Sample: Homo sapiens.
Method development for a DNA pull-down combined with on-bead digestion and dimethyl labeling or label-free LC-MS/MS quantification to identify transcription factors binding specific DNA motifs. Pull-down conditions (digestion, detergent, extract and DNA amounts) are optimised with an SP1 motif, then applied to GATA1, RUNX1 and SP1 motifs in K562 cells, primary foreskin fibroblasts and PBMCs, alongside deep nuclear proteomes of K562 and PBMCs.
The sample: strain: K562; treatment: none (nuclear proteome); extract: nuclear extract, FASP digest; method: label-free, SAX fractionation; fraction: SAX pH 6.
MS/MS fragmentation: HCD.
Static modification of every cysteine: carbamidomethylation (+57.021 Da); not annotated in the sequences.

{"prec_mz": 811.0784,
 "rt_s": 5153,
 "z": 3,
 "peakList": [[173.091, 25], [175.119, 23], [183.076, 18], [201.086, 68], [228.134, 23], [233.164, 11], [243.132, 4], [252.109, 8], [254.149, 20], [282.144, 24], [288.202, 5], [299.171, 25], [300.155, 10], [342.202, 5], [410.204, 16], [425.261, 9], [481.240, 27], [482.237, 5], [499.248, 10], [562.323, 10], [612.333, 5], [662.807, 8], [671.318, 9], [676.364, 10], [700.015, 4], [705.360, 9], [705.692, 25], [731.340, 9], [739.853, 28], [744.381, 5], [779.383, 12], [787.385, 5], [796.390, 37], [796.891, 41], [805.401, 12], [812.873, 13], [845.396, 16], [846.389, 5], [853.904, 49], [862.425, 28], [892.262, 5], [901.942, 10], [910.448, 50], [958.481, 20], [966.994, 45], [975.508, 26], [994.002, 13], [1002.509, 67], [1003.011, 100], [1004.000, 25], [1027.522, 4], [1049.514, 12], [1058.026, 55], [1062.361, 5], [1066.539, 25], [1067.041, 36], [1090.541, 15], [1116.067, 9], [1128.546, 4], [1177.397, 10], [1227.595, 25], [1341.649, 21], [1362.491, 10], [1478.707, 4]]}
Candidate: EAVQALIDLHNHDLGENHHLR
Conf.: secure
PTMs: none
Elemental formula: C104H163N35O33
Precursor mass error: -0.8 ppm
Protein: Polypyrimidine tract-binding protein 1 (PTBP1, P26599)
Protein positions: 529-549
Order taken from the database: E1-A2
Fragment ions: y1 +R 175.119; y2 +L 288.202; y3 +H 425.261; y4 +H 562.323; y5 +N 676.364; y6 +E 805.401; y7 +G 862.425; y8 +L 975.508; y9 +D 1090.541; y10 +H 1227.595; y11 +N 1341.649; y11^2 671.318; y12 +H 1478.707; y12^2 739.853; y13^2 +L 796.390; y14^2 +D 853.904; y15^2 +I 910.448; y16^2 +L 966.994; y17^2 +A 1002.509; y18^2 +Q 1066.539; y19^2 +V 1116.067; y19^3 744.381; b2 +EA 201.086; b3 +V 300.155; b5 +QA 499.248; b6 +L 612.333; y6-H2O 787.385; y7-NH3 845.396; y8-NH3 958.481; y11-NH3^2 662.807; y12-NH3^2 731.340; y15-NH3^2 901.942; y17-NH3^2 994.002; y18-NH3^2 1058.026; b2-H2O 183.076; b3-H2O 282.144; b4-H2O 410.204; b5-H2O 481.240; a2 173.091; int(VQ) 228.134; int(HN) 252.109; int(AVQ) 299.171; int(LID) 342.202; y13^2 isotope 796.891; y17^2 isotope 1003.011; y18^2 isotope 1067.041